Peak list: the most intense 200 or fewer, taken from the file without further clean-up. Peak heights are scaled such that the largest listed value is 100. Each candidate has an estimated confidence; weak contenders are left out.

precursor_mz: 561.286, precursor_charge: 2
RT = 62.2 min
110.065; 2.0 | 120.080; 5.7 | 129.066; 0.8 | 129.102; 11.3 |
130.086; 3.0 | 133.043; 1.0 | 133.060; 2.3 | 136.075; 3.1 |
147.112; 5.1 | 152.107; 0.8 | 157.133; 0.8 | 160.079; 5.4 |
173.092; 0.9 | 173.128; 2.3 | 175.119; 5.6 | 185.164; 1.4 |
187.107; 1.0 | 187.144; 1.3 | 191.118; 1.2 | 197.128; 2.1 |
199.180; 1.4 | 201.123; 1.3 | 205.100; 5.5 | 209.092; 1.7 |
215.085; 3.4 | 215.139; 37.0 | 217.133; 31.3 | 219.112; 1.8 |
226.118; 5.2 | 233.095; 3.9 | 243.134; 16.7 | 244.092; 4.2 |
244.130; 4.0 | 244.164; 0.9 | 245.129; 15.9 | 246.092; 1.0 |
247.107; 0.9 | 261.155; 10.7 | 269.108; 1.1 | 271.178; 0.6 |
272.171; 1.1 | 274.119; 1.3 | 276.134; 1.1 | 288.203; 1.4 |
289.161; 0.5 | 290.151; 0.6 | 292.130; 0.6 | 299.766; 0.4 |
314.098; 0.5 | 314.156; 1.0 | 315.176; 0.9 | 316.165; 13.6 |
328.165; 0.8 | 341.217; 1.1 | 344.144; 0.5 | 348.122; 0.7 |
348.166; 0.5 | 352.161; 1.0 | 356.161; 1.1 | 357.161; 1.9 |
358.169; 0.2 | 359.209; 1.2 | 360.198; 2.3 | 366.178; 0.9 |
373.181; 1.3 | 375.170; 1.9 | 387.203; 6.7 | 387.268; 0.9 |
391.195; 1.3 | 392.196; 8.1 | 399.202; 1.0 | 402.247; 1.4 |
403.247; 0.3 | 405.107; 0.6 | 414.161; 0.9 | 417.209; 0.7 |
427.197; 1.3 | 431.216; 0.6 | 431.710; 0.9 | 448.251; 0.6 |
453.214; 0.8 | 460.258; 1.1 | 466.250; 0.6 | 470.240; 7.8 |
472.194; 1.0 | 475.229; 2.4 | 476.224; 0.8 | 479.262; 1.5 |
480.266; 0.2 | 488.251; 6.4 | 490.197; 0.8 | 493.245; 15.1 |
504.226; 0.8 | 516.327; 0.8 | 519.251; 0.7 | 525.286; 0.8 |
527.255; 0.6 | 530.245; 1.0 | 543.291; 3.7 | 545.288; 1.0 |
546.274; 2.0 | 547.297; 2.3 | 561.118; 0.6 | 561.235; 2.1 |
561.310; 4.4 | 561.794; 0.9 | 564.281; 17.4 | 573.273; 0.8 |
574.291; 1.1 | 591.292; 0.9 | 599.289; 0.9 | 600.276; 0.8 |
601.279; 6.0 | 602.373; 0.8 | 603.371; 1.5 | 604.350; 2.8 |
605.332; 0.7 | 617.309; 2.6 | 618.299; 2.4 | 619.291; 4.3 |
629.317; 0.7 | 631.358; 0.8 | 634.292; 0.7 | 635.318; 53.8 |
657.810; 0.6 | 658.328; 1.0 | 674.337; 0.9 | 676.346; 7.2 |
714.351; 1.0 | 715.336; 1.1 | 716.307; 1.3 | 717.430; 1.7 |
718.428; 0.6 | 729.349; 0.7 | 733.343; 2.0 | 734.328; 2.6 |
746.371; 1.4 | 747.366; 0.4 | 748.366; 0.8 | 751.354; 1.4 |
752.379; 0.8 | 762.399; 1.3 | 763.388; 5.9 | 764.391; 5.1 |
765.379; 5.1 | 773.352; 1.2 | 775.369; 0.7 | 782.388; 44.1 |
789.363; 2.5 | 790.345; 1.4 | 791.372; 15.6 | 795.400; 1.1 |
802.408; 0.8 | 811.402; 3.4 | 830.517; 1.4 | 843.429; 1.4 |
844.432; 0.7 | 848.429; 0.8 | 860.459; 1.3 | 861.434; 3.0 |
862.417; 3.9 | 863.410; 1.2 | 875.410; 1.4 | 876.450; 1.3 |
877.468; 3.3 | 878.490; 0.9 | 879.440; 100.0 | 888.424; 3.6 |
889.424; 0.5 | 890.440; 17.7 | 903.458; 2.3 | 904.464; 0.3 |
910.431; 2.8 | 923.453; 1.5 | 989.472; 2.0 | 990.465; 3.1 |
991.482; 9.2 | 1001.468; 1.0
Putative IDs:
  LEPFAATMNK: very strong, 99%
Modified residues: none
Chemical formula: C50H80N12O15S
Monoisotopic mass: 1120.5587 Da
Matched intensity: 63%
Cleavages seen: 8 of 9
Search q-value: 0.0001
From protein: Fatty acid synthase (g.38084, A0A1B6FRX1)
Location: 358-367
Observed mass: 1120.557 Da
Peak labels:
| m/z | ion |
|---|---|
| 147.112 | y(1) |
| 261.155 | y(2) |
| 392.196 | y(3) |
| 493.245 | y(4) |
| 564.281 | y(5) |
| 635.318 | y(6) |
| 782.388 | y(7) |
| 879.440 | y(8) |
| 243.134 | b(2) |
| 129.102 | y(1)-H2O |
| 130.086 | y(1)-NH3 |
| 244.130 | y(2)-NH3 |
| 375.170 | y(3)-NH3 |
| 475.229 | y(4)-H2O |
| 546.274 | y(5)-H2O |
| 617.309 | y(6)-H2O |
| 862.417 | y(8)-NH3 |
| 431.216 | y(8)-H2O++ |
| 431.710 | y(8)-NH3++ |
| 990.465 | y(9)-H2O |
| 215.139 | a(2) |
| 173.092 | internal AT |
| 191.118 | internal FA-CO |
| 205.100 | internal TM-CO |
| 215.085 | internal TM-H2O |
| 217.133 | internal PF-CO |
| 219.112 | internal FA |
| 233.095 | internal TM |
| 245.129 | internal PF |
| 246.092 | internal MN |
| 290.151 | internal FAA |
| 316.165 | internal PFA |
| 387.203 | internal PFAA |
| 391.195 | internal FAAT |
| 488.251 | internal PFAAT |
| 619.291 | internal PFAATM |
| 120.080 | immonium F |

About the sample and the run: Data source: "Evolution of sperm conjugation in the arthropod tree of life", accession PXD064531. Recorded for this sample: organism: Cuerna striata; material: spermatostyles (pooled from several males); extract: SDS-PAGE gel slice, in-gel tryptic digest; fraction: gel slice 2. Proteolysis was carried out with trypsin. Measurements were performed with Orbitrap Fusion Lumos as the instrument.